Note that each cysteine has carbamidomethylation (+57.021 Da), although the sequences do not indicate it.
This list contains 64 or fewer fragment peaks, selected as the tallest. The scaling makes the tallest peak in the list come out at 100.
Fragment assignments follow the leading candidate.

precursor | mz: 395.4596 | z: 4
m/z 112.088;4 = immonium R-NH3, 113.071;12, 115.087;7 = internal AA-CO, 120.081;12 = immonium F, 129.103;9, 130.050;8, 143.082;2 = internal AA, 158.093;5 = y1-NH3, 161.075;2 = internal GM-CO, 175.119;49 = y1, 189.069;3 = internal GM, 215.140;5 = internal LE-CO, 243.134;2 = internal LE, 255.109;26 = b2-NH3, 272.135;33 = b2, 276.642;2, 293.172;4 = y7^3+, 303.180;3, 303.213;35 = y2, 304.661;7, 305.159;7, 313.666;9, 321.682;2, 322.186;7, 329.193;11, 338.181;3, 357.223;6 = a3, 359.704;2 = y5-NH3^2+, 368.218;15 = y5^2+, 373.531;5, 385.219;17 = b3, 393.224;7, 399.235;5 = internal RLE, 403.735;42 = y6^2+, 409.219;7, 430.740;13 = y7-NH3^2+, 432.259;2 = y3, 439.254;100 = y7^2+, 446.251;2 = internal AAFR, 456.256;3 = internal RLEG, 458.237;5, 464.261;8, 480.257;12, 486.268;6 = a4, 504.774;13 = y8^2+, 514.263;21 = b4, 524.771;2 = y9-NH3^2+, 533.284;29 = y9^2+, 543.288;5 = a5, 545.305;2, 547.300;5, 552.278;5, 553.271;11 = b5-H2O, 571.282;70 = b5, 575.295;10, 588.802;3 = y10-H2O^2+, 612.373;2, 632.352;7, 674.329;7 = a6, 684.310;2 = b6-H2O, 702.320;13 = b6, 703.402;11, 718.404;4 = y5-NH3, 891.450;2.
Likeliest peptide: DRLEGMAAFREKR (0.99)
PTMs: none
Intensity explained: 78%
Backbone bonds with an ion: 10 of 12
Source protein: Enoyl-CoA hydratase domain-containing protein 2, mitochondrial (ECHDC2, Q86YB7)
Protein positions: 273-285
Species: Homo sapiens
Neutral mass: 1577.809 Da
Residues the ladder does not order: D1-R2, F9-R10

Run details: Species of origin: Homo sapiens. Protease for the digest: trypsin. The experiment used HCD for fragmentation.